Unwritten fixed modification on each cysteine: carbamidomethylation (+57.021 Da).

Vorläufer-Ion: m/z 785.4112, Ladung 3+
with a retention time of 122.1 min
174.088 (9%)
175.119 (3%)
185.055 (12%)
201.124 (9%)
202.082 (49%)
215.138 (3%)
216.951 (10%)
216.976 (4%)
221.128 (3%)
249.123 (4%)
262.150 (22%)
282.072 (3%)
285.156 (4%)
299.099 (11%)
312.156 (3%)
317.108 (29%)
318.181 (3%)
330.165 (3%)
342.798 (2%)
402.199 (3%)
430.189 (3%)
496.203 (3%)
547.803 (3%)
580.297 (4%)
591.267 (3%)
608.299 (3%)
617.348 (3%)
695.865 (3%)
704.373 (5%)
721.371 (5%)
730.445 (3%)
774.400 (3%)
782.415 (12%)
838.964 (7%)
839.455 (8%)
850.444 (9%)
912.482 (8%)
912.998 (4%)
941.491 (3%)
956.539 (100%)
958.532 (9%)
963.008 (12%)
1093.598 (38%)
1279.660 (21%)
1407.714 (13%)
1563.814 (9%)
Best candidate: NSDITFLGVQWHPELLLESR [99%]
Precursor mass error: +2.2 ppm
Intensity explained: 82%
Backbone bonds with an ion: 13 of 19
Precursor neutral mass: 2353.212 Da
Peaks accounted for: 175.119 -> y1 +R | 262.150 -> y2 +S | 730.445 -> y6 | 956.539 -> y8 +PE | 1093.598 -> y9 +H | 1279.660 -> y10 +W | 1407.714 -> y11 +Q | 704.373 -> y11++ | 1563.814 -> y13 +GV | 782.415 -> y13++ | 838.964 -> y14++ +L | 912.482 -> y15++ +F | 963.008 -> y16++ +T | 202.082 -> b2 +NS | 317.108 -> b3 +D | 430.189 -> b4 +I | 695.865 -> y11-NH3++ | 185.055 -> b2-NH3 | 299.099 -> b3-H2O | 174.088 -> a2 | 402.199 -> a4 | 215.138 -> int IT | 221.128 -> int TF-CO | 249.123 -> int TF | 285.156 -> int GVQ | 312.156 -> int DIT-H2O | 318.181 -> int FLG | 330.165 -> int DIT

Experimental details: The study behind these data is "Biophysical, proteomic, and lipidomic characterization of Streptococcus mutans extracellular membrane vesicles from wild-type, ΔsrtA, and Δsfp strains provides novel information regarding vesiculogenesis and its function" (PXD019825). Sample from Streptococcus mutans serotype C. Conditions of this sample: material: cytoplasmic membrane; medium: Terleckyj defined medium; genotype: srtA deletion. The protease used was trypsin. Measurements were performed with Q Exactive HF as the instrument.